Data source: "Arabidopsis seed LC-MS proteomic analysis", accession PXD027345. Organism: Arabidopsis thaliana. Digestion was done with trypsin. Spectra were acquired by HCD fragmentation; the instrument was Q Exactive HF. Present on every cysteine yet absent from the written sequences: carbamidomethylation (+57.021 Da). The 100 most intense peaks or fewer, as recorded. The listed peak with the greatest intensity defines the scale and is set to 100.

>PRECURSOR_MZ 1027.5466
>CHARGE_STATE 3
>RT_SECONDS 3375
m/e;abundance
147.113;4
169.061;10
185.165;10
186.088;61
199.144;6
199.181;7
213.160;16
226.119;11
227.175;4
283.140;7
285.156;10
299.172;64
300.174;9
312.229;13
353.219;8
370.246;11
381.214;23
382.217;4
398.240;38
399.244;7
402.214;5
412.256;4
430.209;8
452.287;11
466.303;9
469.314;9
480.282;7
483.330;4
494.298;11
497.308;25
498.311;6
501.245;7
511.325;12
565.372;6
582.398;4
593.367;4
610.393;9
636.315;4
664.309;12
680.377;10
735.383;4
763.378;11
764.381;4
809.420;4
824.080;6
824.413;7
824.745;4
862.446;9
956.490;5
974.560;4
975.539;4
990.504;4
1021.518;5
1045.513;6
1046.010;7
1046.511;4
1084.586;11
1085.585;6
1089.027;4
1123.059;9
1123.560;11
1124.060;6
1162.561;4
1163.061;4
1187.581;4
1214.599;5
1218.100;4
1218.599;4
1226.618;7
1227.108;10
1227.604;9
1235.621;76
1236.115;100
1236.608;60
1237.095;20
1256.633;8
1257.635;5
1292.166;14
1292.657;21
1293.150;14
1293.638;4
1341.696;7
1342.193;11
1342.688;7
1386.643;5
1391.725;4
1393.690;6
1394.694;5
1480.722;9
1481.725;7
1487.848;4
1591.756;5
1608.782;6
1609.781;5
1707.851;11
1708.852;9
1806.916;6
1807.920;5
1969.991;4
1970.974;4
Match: GQLVVIPQGFAYVVQSHGN(+0.98)KFEWISFK as its M+1 isotope
Chance of being right: 0.90
PTMs: deamidation on N19
Share of listed intensity explained: 78%
Residues the ladder does not order: G1-Q2, P7-Q8, G9-A11, G18-N19, S25-F26
Ion assignments:
1236.115,y21++ 13C
1235.621,y21++
299.172,b3
186.088,b2
1236.608,y21++ 13C2
398.240,b4
497.308,b5
381.214,y3
1292.657,y22++ 13C
213.160,int LV
1293.150,y22++ 13C2
1292.166,y22++
312.229,int LVV
664.309,int PQGFAY
1123.560,y19++ 13C
226.119,int PQ
370.246,a4
494.298,y4
1084.586,y8
1707.851,y14
1342.193,y23++ 13C
185.165,int LV-CO
680.377,y5
169.061,b2-NH3
469.314,a5
1123.059,y19++
1480.722,y12
1708.852,y14 13C
300.174,int WI
610.393,b6
1256.633,y10
430.209,int PQGF
1342.688,y23++ 13C2
1341.696,y23++
480.282,b5-NH3
501.245,int PQGFA
399.244,b4 13C
1226.618,y21-H2O++
283.140,int PQG
1481.725,y12 13C
1393.690,y11
1124.060,y19++ 13C2
1608.782,y13
199.144,int VV
1085.585,y8 13C
498.311,b5 13C
1806.916,y15
1257.635,y10 13C
956.490,y7
1394.694,y11 13C
1807.920,y15 13C
1609.781,y13 13C
1591.756,y13-NH3
382.217,y3 13C
1969.991,y16
809.420,y6
582.398,a6
147.113,y1
593.367,b6-NH3